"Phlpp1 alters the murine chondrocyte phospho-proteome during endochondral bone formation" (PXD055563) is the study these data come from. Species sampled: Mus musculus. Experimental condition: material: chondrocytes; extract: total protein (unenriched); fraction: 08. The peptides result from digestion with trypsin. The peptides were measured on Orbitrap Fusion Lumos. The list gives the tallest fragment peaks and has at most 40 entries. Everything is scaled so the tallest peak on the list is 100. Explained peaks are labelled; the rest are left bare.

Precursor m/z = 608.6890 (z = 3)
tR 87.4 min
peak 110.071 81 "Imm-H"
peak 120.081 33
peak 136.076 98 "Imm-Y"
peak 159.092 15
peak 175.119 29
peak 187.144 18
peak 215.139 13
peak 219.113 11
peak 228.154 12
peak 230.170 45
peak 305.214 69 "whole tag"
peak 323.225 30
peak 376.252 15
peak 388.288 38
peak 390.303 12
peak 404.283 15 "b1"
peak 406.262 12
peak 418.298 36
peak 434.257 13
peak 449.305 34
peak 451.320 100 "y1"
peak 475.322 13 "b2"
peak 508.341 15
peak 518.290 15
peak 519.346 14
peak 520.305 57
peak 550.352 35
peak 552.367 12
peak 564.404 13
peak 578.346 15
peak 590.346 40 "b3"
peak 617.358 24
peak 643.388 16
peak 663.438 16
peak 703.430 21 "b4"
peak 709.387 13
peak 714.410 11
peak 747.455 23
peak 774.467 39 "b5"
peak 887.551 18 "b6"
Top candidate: [+304.2071]-VADIALHYADK[+304.2071] [almost certain]
PTMs: a TMTpro tag on the N-terminus and a TMTpro tag on K11; Molecular formula: C71[13C]14H136N16[15N]4O23; Calculated mass: 1823.0438 Da; Precursor error: +0.7 ppm; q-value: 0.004; From protein: T-complex protein 1 subunit theta (Cct8, Q3UKQ2); Residues: 297-307